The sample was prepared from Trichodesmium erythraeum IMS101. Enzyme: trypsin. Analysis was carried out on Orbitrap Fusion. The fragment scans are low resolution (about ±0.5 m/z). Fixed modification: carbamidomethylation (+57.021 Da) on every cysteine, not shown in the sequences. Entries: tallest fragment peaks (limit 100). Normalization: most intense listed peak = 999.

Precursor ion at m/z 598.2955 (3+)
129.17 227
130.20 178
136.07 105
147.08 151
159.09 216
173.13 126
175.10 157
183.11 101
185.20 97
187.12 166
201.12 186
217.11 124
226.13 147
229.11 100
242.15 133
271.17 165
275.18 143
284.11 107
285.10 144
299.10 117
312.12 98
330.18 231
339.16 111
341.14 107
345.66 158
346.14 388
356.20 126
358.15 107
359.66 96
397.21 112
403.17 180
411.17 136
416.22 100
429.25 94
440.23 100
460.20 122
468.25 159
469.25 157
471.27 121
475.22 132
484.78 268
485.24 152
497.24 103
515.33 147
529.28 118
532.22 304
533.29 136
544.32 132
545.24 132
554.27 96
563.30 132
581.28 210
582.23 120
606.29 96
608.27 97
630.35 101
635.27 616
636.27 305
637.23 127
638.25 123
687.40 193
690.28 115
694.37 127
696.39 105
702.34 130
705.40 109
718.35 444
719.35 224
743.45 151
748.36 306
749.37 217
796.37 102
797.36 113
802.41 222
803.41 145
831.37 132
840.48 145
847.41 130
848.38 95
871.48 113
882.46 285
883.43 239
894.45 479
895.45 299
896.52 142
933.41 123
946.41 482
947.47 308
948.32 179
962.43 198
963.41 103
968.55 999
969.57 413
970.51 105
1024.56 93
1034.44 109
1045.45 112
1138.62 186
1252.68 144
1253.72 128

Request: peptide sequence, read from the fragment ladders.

The precursor ion at m/z 598.2955 carries charge 3+, so its neutral mass is 1791.865 Da.

y ions read from the C-terminal end; the starting point is water plus a proton (19.018):
y1 147.08: +128.06 = K/Q
y? 275.18: +128.10 = a gap that may be K/Q, or A + G (this step gives no order)
y? 346.14: +70.96 = A
y? 475.22: +129.08 = E
y? 635.27: +160.05 = C(+57.02)
y? 748.36: +113.09 = L/I
y? 847.41: +99.05 = V
y? 962.43: +115.02 = D
Gap between the last y ion and the whole peptide (MH+): 830.44 = an unassigned stretch

b series, read from the N-terminus, starting from a proton (1.007):
b? 403.17: +402.16 = an unassigned stretch
b? 532.22: +129.05 = E
b? 718.35: +186.13 = W
b? 831.37: +113.02 = L/I
b? 946.41: +115.04 = D
b? 1045.45: +99.04 = V

The steps fix [gap 402.16]EWLDVLCEA[gap 128.10](K/Q), where a mass stands for residues that they leave open. L stands for leucine or isoleucine, which have the same mass.

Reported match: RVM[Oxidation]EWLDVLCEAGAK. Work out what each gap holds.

RVM[Oxidation] accounts for the 402.16 gap (calc. 402.205).
GA accounts for the 128.10 gap (calc. 128.059).
Whole peptide: calculated 1791.865 Da, measured 1791.865.

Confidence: near certain
Assignments: 147.08 is y1 +K; 275.18 is y3 +GA; 346.14 is y4 +A; 475.22 is y5 +E; 635.27 is y6 +C; 748.36 is y7 +L; 847.41 is y8 +V; 962.43 is y9 +D; 403.17 is b3 +RVM[Oxidation]; 532.22 is b4 +E; 718.35 is b5 +W; 359.66 is b5++; 831.37 is b6 +L; 946.41 is b7 +D; 1045.45 is b8 +V; 201.12 is y2-NH3; 690.28 is a5; 159.09 is immonium W; 533.29 is b4 iso1; 636.27 is y6 iso1; 719.35 is b5 iso1; 947.47 is b7 iso1; 963.41 is y9 iso1